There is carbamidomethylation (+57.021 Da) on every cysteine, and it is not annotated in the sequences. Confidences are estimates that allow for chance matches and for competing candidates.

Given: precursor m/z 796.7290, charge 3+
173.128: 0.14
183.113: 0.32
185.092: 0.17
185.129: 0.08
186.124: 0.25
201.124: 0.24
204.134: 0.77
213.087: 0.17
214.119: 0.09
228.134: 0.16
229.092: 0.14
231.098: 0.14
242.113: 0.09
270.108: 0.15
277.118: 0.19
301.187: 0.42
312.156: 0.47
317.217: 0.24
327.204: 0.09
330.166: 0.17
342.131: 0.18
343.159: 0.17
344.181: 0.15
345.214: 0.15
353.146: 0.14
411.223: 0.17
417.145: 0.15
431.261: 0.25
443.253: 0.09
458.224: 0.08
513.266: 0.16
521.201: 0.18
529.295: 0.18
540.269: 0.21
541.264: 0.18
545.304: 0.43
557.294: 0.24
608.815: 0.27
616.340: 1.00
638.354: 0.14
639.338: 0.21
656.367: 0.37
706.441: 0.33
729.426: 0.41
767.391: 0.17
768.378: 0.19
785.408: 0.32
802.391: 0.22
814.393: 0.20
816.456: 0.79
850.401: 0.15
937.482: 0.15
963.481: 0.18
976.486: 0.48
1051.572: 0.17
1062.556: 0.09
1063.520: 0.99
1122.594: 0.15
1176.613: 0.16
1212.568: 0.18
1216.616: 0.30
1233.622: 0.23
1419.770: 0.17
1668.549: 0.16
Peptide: VTELNVEPDGTGLSCSLANNIGK
Conf.: very strong
Modified residues: only the fixed ones
Formula: C99H166N28O38S
Monoisotopic mass: 2387.1639 Da
Share of listed intensity explained: 75%
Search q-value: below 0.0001
Measured neutral mass: 2387.165 Da
Residues whose order the peaks leave open: V1-T2, P8-T11, G22-K23
Marked peaks:
173.128: 0.14 (a2)
183.113: 0.32 (b2-H2O)
185.092: 0.17 (int PD-CO)
185.129: 0.08 (int LA)
186.124: 0.25 (y2-H2O)
201.124: 0.24 (b2)
204.134: 0.77 (y2)
213.087: 0.17 (int PD)
214.119: 0.09 (int NV)
228.134: 0.16 (int LN)
229.092: 0.14 (int NN)
231.098: 0.14 (int TE)
242.113: 0.09 (none)
270.108: 0.15 (int PDG)
277.118: 0.19 (none)
301.187: 0.42 (none)
312.156: 0.47 (b3-H2O)
317.217: 0.24 (y3)
327.204: 0.09 (int LNV)
330.166: 0.17 (b3)
342.131: 0.18 (int EPD)
343.159: 0.17 (int NVE)
344.181: 0.15 (int TEL)
345.214: 0.15 (none)
353.146: 0.14 (none)
411.223: 0.17 (none)
417.145: 0.15 (none)
431.261: 0.25 (y4)
443.253: 0.09 (b4)
458.224: 0.08 (int TELN)
513.266: 0.16 (none)
521.201: 0.18 (none)
529.295: 0.18 (a5)
540.269: 0.21 (b5-NH3)
541.264: 0.18 (int PDGTGL)
545.304: 0.43 (y5)
557.294: 0.24 (b5)
608.815: 0.27 (none)
616.340: 1.00 (y6)
638.354: 0.14 (b6-H2O)
639.338: 0.21 (b6-NH3)
656.367: 0.37 (b6)
706.441: 0.33 (none)
729.426: 0.41 (y7)
767.391: 0.17 (b7-H2O)
768.378: 0.19 (b7-NH3)
785.408: 0.32 (b7)
802.391: 0.22 (y16++)
814.393: 0.20 (none)
816.456: 0.79 (y8)
850.401: 0.15 (none)
937.482: 0.15 (none)
963.481: 0.18 (none)
976.486: 0.48 (y9)
1051.572: 0.17 (none)
1062.556: 0.09 (none)
1063.520: 0.99 (y10)
1122.594: 0.15 (none)
1176.613: 0.16 (y11)
1212.568: 0.18 (b12)
1216.616: 0.30 (none)
1233.622: 0.23 (y12)
1419.770: 0.17 (none)
1668.549: 0.16 (none)

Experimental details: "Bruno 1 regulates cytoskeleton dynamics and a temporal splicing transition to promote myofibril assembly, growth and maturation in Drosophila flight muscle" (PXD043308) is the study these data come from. The sample comes from Drosophila melanogaster. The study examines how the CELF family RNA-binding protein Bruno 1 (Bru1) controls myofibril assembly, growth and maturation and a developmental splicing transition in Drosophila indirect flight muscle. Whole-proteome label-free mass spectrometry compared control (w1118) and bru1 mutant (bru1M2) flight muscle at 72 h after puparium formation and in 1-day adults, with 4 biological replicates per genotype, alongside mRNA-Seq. Experimental condition: material: flight muscle. Digestion was done with trypsin. Data were collected with HCD fragmentation on Q Exactive HF.